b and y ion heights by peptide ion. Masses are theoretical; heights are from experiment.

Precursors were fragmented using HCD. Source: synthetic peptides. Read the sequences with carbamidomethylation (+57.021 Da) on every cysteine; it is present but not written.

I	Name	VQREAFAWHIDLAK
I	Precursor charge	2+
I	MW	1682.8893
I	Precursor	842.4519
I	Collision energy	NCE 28
n  mass/charge  INTENSITY  ion
1  677.339  100.0  b11 2+
2  733.881  45.0  b12 2+
3  769.399  45.0  b13 2+
4  563.283  36.0  b9 2+
5  988.500  27.0  b8
6  446.261  26.0  y4
7  331.234  19.0  y3
8  696.404  16.0  y6
9  559.345  14.0  y5
10  1125.559  14.0  b9
11  619.825  12.0  b10 2+
12  802.421  12.0  b7
13  1238.643  12.0  b10
14  1353.670  11.0  b11
15  147.113  10.0  y1
16  218.150  7.0  y2
17  731.383  5.0  b6
18  882.483  5.0  y7
19  384.235  3.0  b3
//

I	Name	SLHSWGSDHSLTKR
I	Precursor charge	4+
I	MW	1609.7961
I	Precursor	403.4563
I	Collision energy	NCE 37
n  mass/charge  INTENSITY  ion
1  604.378  100.0  y5
2  175.119  67.0  y1
3  517.346  36.0  y4
4  404.262  31.0  y3
5  371.222  28.0  y6 2+
6  338.182  21.0  b3
7  500.762  17.0  y9 2+
8  303.214  15.0  y2
9  741.437  15.0  y6
10  201.123  12.0  b2
11  1000.517  11.0  y9
12  428.735  6.0  y7 2+
13  472.251  6.0  y8 2+
14  425.214  4.0  b4
15  856.464  4.0  y7
16  302.692  3.0  y5 2+
17  637.318  3.0  y11 2+
18  943.496  3.0  y8
19  315.170  2.0  y8 3+
//

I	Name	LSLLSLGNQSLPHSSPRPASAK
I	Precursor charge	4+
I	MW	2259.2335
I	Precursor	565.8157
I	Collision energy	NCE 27
n  mass/charge  INTENSITY  ion
1  817.424  100.0  y16 2+
2  567.804  83.0  y11 2+
3  611.990  82.0  y18 3+
4  667.862  54.0  y13 2+
5  545.285  48.0  y16 3+
6  582.980  47.0  y17 3+
7  201.123  46.0  b2
8  649.685  46.0  y19 3+
9  917.482  39.0  y18 2+
10  314.207  30.0  b3
11  624.346  20.0  y12 2+
12  731.892  18.0  y14 2+
13  687.380  17.0  y20 3+
14  873.966  17.0  y17 2+
15  788.913  16.0  y15 2+
16  427.292  10.0  b4
17  526.278  10.0  y15 3+
18  681.704  10.0  b20 3+
19  974.024  8.0  y19 2+
20  519.278  7.0  y10 2+
21  1134.601  7.0  y11
22  378.872  6.0  y11 3+
23  716.390  6.0  y21 3+
24  900.490  6.0  y9
25  488.264  5.0  y14 3+
26  514.324  4.0  b5
27  813.458  4.0  y8
28  147.113  2.0  y1
29  726.426  1.0  y7
//

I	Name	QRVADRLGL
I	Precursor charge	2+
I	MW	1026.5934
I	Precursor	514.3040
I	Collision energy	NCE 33
n  mass/charge  INTENSITY  ion
1  743.441  100.0  y7
2  570.299  76.0  b5
3  644.373  70.0  y6
4  448.757  61.0  b8 2+
5  363.704  58.0  b6 2+
6  458.309  40.0  y4
7  189.123  39.0  y2
8  573.336  27.0  y5
9  285.167  26.0  b2
10  132.102  21.0  y1
11  450.275  11.0  y8 2+
12  455.272  8.0  b4
13  420.246  7.0  b7 2+
14  384.235  5.0  b3
15  302.207  4.0  y3
//

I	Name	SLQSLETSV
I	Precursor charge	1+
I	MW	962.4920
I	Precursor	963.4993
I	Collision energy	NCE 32
n  mass/charge  INTENSITY  ion
1  329.182  100.0  b3
2  201.123  81.7  b2
3  416.214  72.0  b4
4  529.298  20.7  b5
5  658.341  17.1  b6
6  306.166  15.9  y3
7  205.118  14.6  y2
8  759.388  7.3  b7
9  435.209  3.7  y4
10  635.325  3.7  y6
11  763.383  3.7  y7
//

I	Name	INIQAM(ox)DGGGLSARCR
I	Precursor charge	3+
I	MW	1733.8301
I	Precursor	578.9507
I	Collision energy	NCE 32
n  mass/charge  INTENSITY  ion
1  467.238  100.0  y9 2+
2  633.788  99.0  y12 2+
3  228.134  90.0  b2
4  697.817  80.0  y13 2+
5  754.359  62.0  y14 2+
6  811.380  33.0  y15 2+
7  598.269  32.0  y11 2+
8  524.751  26.0  y10 2+
9  341.218  13.0  b3
10  933.468  6.0  y9
11  175.119  5.0  y1
12  438.727  3.0  y8 2+
13  802.376  3.0  b7
14  916.419  3.0  b9
15  335.150  2.0  y2
16  469.277  2.0  b4
17  819.425  1.0  y7
18  1048.495  1.0  y10
//

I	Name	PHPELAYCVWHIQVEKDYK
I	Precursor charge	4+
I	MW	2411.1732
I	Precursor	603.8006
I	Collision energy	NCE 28
n  mass/charge  INTENSITY  ion
1  235.119  100.0  b2
2  726.694  88.0  y17 3+
3  802.898  73.0  y12 2+
4  645.336  63.0  b6
5  310.176  58.0  y2
6  884.430  47.0  y13 2+
7  673.349  41.0  y10 2+
8  722.883  40.0  y11 2+
9  574.298  34.0  b5
10  808.399  25.0  b7
11  976.490  25.0  y15 2+
12  580.309  24.0  y9 2+
13  919.948  22.0  y14 2+
14  147.113  18.0  y1
15  701.675  17.0  b17 3+
16  589.956  15.0  y13 3+
17  461.214  14.0  b4
18  1022.552  12.0  y8
19  752.364  9.0  b12 2+
20  682.341  8.0  y5
21  909.468  8.0  y7
22  1041.012  8.0  y16 2+
23  323.171  5.0  b6 2+
24  816.393  5.0  b13 2+
25  994.496  5.0  b16 2+
26  1159.611  5.0  y9
27  287.653  4.0  b5 2+
28  535.601  4.0  y12 3+
29  553.298  4.0  y4
30  277.153  3.0  y4 2+
31  425.203  3.0  y3
//

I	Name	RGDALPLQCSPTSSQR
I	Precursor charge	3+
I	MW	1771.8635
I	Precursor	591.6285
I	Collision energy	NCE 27
n  mass/charge  INTENSITY  ion
1  513.278  100.0  b5
2  675.342  78.0  y6
3  922.405  47.0  y8
4  723.415  42.0  b7
5  305.669  38.0  b6 2+
6  762.374  35.0  y7
7  851.473  25.0  b8
8  338.175  22.0  y6 2+
9  506.256  12.0  b9 2+
10  426.240  11.0  b8 2+
11  630.804  11.0  y11 2+
12  1050.463  11.0  y9
13  362.211  8.0  b7 2+
14  477.242  8.0  y4
15  578.289  8.0  y5
16  1098.536  8.0  b10
17  381.691  6.0  y7 2+
18  400.194  5.0  b4
19  461.706  5.0  y8 2+
20  1011.504  5.0  b9
21  390.210  4.0  y3
22  525.735  4.0  y9 2+
23  175.119  2.0  y1
24  549.772  2.0  b10 2+
25  1163.547  2.0  y10
26  257.143  1.0  b5 2+
27  303.178  1.0  y2
//

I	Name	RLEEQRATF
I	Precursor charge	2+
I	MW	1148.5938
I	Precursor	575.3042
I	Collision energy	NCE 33
n  mass/charge  INTENSITY  ion
1  528.278  100.0  b4
2  406.722  92.7  b6 2+
3  622.331  89.1  y5
4  166.086  85.4  y1
5  993.500  72.7  y8
6  492.765  69.1  b8 2+
7  751.373  56.3  y6
8  267.134  54.5  y2
9  399.235  49.1  b3
10  880.416  38.2  y7
11  656.336  29.1  b5
12  442.241  16.4  b7 2+
13  270.192  14.6  b2
14  328.672  14.6  b5 2+
//

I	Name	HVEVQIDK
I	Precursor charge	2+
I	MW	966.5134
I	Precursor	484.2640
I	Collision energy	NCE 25
n  mass/charge  INTENSITY  ion
1  731.393  100.0  y6
2  237.135  71.0  b2
3  830.462  56.0  y7
4  821.415  32.0  b7
5  262.140  30.0  y2
6  593.304  30.0  b5
7  147.113  25.0  y1
8  706.388  22.0  b6
9  465.246  13.0  b4
10  602.351  11.0  y5
11  375.224  10.0  y3
12  366.177  8.0  b3
13  503.282  8.0  y4
14  297.156  6.0  b5 2+
15  353.698  2.0  b6 2+
16  415.735  1.0  y7 2+
//

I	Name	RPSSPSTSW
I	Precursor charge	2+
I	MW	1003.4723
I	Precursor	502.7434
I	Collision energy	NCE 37
n  mass/charge  INTENSITY  ion
1  205.097  100.0  y1
2  800.390  58.0  b8
3  292.129  52.0  y2
4  428.225  49.0  b4
5  713.358  41.0  b7
6  612.310  31.0  b6
7  254.161  6.0  b2
8  341.193  4.0  b3
9  577.262  3.0  y5
10  525.278  2.0  b5
//

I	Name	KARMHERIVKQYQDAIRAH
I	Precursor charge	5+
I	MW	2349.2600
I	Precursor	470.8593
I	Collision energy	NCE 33
n  mass/charge  INTENSITY  ion
1  156.077  100.0  y1
2  284.172  60.0  y5 2+
3  682.363  49.0  y6
4  561.322  45.0  b9 2+
5  496.299  44.0  y4
6  625.369  40.0  b10 2+
7  383.215  38.0  y3
8  567.336  38.0  y5
9  487.246  25.0  y8 2+
10  341.685  19.0  y6 2+
11  459.935  17.0  b11 3+
12  455.245  16.0  b7 2+
13  417.249  12.0  b10 3+
14  227.114  11.0  y2
15  405.714  11.0  y7 2+
16  514.289  11.0  b12 3+
17  689.398  9.0  b11 2+
18  810.422  9.0  y7
19  248.653  8.0  y4 2+
20  595.318  8.0  b14 3+
21  576.316  5.0  y14 3+
22  511.787  4.0  b8 2+
23  615.323  4.0  y10 2+
24  312.674  3.0  b5 2+
25  325.167  3.0  y8 3+
26  481.269  3.0  y12 3+
27  367.853  2.0  y9 3+
28  374.550  2.0  b9 3+
29  533.302  2.0  y13 3+
30  665.683  2.0  y16 3+
31  770.930  2.0  b12 2+
32  973.485  2.0  y8
33  200.139  1.0  b2
34  303.833  1.0  b7 3+
35  356.240  1.0  b3
//